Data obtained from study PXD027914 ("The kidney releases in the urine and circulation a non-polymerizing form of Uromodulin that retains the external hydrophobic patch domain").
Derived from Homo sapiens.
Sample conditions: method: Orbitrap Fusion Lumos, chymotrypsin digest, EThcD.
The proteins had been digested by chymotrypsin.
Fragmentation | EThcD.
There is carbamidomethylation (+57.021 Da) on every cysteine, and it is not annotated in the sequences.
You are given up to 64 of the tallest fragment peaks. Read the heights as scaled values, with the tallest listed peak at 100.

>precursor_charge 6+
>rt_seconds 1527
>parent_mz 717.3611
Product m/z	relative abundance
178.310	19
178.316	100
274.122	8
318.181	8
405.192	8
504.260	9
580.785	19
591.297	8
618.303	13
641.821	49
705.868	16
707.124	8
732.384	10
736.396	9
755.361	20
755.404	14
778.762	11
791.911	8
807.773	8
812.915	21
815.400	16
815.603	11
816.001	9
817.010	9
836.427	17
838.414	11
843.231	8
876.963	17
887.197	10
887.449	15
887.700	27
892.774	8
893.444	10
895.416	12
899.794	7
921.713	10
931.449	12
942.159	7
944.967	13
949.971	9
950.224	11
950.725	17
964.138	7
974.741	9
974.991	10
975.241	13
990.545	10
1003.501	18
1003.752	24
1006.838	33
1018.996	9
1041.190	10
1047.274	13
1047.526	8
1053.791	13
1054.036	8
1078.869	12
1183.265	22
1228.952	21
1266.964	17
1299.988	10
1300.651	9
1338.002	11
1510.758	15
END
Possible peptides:
* ICNVNHKPSNTKVDKKVEPKSCDKTHTCPPCPAPELL	strong
Mods: only the fixed ones
Calculated mass: 4298.1068 Da
Bond coverage: 15 of 36
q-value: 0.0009
Stretches of unproven order: I1-C2, K7-N10, K16-V17, E18-K20, C22-K24, T25-L37
Peak labels: 892.774 (z23 3+), 964.138 (z25 3+), 1006.838 (z26 3+), 274.122 (b2), 405.192 (c3), 504.260 (c4), 618.303 (c5), 755.361 (c6), 591.297 (c10 2+), 641.821 (c11 2+), 705.868 (c12 2+), 755.404 (c13 2+), 812.915 (c14 2+), 876.963 (c15 2+), 990.545 (c17 2+), 778.762 (c20 3+), 807.773 (c21 3+), 942.159 (c24 3+)